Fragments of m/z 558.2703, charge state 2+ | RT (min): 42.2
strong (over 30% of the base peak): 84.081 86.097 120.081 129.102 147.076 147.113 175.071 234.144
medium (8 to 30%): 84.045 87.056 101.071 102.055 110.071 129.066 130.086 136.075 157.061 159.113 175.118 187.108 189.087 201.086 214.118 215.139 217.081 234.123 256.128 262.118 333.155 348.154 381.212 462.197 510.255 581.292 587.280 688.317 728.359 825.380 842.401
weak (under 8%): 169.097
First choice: SSVNFAEFSK (0.99)
Molecular formula: C50H74N12O17; Theoretical neutral mass: 1114.5295 Da; Precursor mass error: -3.1 ppm; Intensity explained: 60%; Cleavages seen: 8 of 9; Observed mass: 1114.526 Da; Residues the ladder does not order: none
Marked peaks: Imm-E-H2O at 84.045; Imm-K-NH3 at 84.081; Imm-N at 87.056; Imm-E at 102.055; Imm-F at 120.081; y1-H2O at 129.102; y1-NH3 at 130.086; a2 at 147.076; y1 at 147.113; b2-H2O at 157.061; b2 at 175.071; y2 at 234.144; b3-H2O at 256.128; int NFA at 333.155; int FAE at 348.154; y3 at 381.212; int NFAE at 462.197; y4 at 510.255; y5 at 581.292; y6 at 728.359; y7-NH3 at 825.380; y7 at 842.401

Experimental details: The specimen is from Homo sapiens. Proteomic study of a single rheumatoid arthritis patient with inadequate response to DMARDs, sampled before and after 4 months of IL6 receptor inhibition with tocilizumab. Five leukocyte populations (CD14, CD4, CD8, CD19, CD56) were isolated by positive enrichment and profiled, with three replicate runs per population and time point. Experimental condition: clinical group: rheumatoid arthritis; material: CD19+ B cells; treatment: tocilizumab; time: 4 months; method: LC-MS/MS Q Exactive. How were the ions fragmented? By HCD.